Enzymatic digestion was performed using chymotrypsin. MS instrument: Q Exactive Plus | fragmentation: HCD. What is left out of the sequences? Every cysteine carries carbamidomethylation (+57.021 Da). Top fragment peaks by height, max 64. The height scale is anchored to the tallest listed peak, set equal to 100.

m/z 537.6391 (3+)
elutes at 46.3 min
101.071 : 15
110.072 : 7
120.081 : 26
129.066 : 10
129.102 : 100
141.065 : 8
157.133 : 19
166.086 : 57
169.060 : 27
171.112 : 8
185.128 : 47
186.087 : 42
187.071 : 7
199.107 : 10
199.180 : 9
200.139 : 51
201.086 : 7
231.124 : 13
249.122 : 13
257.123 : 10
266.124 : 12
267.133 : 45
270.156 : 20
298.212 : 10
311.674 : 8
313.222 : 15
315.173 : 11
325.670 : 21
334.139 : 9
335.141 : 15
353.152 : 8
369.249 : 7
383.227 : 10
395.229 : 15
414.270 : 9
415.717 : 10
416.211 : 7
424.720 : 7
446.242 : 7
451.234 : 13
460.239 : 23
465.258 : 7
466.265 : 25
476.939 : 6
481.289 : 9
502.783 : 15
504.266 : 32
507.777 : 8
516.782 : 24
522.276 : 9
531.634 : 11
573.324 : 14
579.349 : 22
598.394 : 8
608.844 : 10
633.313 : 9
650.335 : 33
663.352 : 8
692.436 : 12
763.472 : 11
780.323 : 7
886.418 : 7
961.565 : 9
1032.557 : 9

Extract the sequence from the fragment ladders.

The precursor, m/z 537.6391 with charge state 3+, has neutral mass 1609.895 Da.

y series | from C-terminus | start H2O + H+ (19.018):
y1 166.086: +147.068 = F
y2 267.133: +101.047 = T
y3 395.229: +128.096 = K
y4 466.265: +71.036 = A
y5 579.349: +113.084 = L/I
y6 692.436: +113.087 = L/I
y7 763.472: +71.036 = A
y9 961.565: +198.093 = a gap that could be P + T
Step from the last y ion to MH+: 649.34 = an open gap

Starting from a proton (1.007), the b series reads from the N-terminus:
b2 186.087: +185.080 = a gap that could be A + N, or G + Q
b3 257.123: +71.036 = A
b5 522.276: +265.153 = a gap that could be H + K
b6 650.335: +128.059 = Q
b? 1032.557: +382.222 = an open gap

Putting the steps together: <185.080>A<265.153>Q<198.093>ALLAKTF. This is not a full sequence. Any L could be I.

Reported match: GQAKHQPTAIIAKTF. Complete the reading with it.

GQ accounts for the 185.080 gap (calc. 185.080).
KH accounts for the 265.153 gap (calc. 265.154).
PT accounts for the 198.093 gap (calc. 198.100).
Total: 1609.894 Da calculated, 1609.895 Da from the precursor.

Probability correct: 99%
Labelled peaks: {"166.086": "y1", "200.139": "internal AK", "185.128": "internal AI", "267.133": "y2", "186.087": "b2", "650.335": "b6", "504.266": "b5-H2O", "169.060": "b2-NH3", "120.081": "F immonium", "466.265": "y4", "516.782": "b10++", "460.239": "b9++", "579.349": "y5", "325.670": "b6++", "157.133": "internal AI-CO", "395.229": "y3", "101.071": "Q immonium", "313.222": "internal IAK", "573.324": "b11++", "451.234": "b9-H2O++", "249.122": "y2-H2O", "692.436": "y6", "266.124": "internal HQ", "763.472": "y7", "531.634": "precursor-H2O+++", "199.107": "internal PT", "383.227": "internal PTAI", "257.123": "b3", "608.844": "b12++", "415.717": "b8-H2O++", "298.212": "internal AII", "481.289": "y9++", "1032.557": "b10", "961.565": "y9", "414.270": "internal IAKT", "633.313": "b6-NH3", "522.276": "b5", "171.112": "internal PT-CO", "507.777": "b10-H2O++", "465.258": "internal QAKH", "110.072": "H immonium", "416.211": "b8-NH3++", "424.720": "b8++", "369.249": "internal AIIA"}